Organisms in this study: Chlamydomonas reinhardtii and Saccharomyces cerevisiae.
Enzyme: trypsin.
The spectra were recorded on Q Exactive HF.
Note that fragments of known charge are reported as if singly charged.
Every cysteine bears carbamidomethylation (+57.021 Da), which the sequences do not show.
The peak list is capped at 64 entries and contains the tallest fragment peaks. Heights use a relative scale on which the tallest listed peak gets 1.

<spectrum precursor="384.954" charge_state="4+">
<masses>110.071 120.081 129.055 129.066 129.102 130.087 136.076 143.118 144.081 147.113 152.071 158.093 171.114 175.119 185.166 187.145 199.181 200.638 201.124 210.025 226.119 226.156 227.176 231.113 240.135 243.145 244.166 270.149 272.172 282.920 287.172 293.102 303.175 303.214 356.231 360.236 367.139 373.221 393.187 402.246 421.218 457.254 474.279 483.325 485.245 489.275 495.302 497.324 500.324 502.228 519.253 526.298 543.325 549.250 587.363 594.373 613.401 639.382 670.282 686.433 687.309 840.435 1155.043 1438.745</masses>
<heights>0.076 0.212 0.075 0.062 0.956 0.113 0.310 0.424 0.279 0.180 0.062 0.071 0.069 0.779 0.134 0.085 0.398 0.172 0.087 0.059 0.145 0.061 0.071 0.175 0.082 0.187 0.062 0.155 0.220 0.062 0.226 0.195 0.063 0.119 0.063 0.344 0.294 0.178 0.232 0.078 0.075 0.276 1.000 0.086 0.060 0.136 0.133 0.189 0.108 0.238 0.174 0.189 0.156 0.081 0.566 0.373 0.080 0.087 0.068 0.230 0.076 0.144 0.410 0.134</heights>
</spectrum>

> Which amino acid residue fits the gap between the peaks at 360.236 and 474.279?
The gap amounts to 114.043; the matching residue is asparagine (N) at residue mass 114.043.

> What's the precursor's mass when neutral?
By the relation M = (m/z − 1.00728) × 4, M is 1535.787 Da.

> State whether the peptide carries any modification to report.
Yes. To be listed: oxidation on M7.

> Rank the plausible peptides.
QFKDQGM[Oxidation]VINGKR
Match probability: 99%
Next best: none in contention

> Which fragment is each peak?
120.081: imm F, 158.093: y(1)-NH3, 175.119: y(1), 303.214: y(2), 360.236: y(3), 457.254: y(4)-NH3, 474.279: y(4), 502.228: b(4)-NH3, 519.253: b(4), 587.363: y(5), 686.433: y(6), 687.309: b(6)-NH3

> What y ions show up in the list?
y1, y2, y3, y4, y5 and y6.

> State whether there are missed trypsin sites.
The enzyme failed to cut after K3 and K12, giving a count of 2.

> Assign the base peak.
m/z 474.279: y(4), the last 4 residues (NGKR), charge 1+.